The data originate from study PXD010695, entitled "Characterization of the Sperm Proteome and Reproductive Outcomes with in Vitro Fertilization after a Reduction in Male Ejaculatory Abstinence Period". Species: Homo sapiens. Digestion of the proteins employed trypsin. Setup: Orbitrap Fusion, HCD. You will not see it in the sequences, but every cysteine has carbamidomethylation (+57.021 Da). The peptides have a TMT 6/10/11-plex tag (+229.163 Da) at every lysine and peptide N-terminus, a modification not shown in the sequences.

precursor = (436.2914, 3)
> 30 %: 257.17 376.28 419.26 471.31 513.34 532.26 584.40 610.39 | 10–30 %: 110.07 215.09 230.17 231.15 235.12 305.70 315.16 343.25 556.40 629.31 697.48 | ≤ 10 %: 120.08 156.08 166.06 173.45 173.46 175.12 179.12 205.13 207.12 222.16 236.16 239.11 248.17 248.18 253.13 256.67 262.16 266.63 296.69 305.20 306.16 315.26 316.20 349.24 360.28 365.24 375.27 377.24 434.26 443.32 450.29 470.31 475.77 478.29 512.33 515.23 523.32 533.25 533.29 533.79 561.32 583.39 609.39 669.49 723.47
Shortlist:
#1 LQLLPHK (confidence 0.99)
Modified residues: only the fixed ones; Calculated monoisotopic mass: 1305.8538 Da; Precursor mass error: -1.1 ppm; Bond coverage: 6 of 6; Source protein: Quinone oxidoreductase-like protein 1 (CRYZL1, O95825); Organism: Homo sapiens; Residues the ladder does not order: none
Fragment assignments: 471.31 -> b2, 584.40 -> b3, 610.39 -> y3, 376.28 -> y1, 513.34 -> y2, 257.17 -> y2^2, 697.48 -> b4, 305.70 -> y3^2, 230.17 -> intact tag, 556.40 -> a3, 343.25 -> b1, 110.07 -> H immonium, 235.12 -> internal PH, 669.49 -> a4, 207.12 -> internal PH-28, 443.32 -> a2, 315.26 -> a1, 723.47 -> y4